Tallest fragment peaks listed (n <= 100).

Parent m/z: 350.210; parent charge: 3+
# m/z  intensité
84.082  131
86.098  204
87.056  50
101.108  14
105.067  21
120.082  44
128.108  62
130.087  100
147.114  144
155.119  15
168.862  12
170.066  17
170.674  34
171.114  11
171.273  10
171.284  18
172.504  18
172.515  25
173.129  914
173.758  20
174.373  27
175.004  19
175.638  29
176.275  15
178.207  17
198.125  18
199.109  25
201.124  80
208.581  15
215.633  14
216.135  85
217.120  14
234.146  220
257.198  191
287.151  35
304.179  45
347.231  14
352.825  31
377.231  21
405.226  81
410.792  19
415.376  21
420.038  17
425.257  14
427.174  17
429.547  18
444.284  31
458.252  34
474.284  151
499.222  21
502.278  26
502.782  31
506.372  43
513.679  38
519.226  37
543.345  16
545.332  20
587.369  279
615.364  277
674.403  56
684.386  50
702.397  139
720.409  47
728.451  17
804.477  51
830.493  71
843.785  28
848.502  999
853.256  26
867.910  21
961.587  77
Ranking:
1) SIFRTPISK	firm
Formula: C48H81N13O13 | Monoisotopic mass: 1047.6077 Da | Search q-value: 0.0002 | Source protein: Abnormal spindle-like microcephaly-associated protein (ASPM, Q8IZT6) | Position in protein: 643-651 | Observed mass: 1047.608 Da
Matched peaks: imm(K-NH3) at 84.082 | imm(L/I) at 86.098 | imm(K) at 101.108 | imm(F) at 120.082 | y1-NH3 at 130.087 | y1 at 147.114 | TP-CO internal at 171.114 | a2 at 173.129 | TP internal at 199.109 | b2 at 201.124 | y2-H2O at 216.135 | y2-NH3 at 217.120 | y2 at 234.146 | FR internal at 304.179 | y3 at 347.231 | FRT internal at 405.226 | y4 at 444.284 | FRTP internal at 502.278 | y5 at 545.332 | a6 at 674.403 | b6-H2O at 684.386 | b6 at 702.397 | y7-H2O at 830.493 | y7 at 848.502 | y8 at 961.587

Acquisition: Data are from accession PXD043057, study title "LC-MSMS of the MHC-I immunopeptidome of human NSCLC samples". The biological material was derived from Homo sapiens. Experimental condition: material: lung tumor tissue; clinical group: non-small cell lung carcinoma; extract: MHC class I immunoprecipitation (W6/32), eluted peptides. The peptides under study were measured in the absence of a protease digestion step. Run on orbitrap.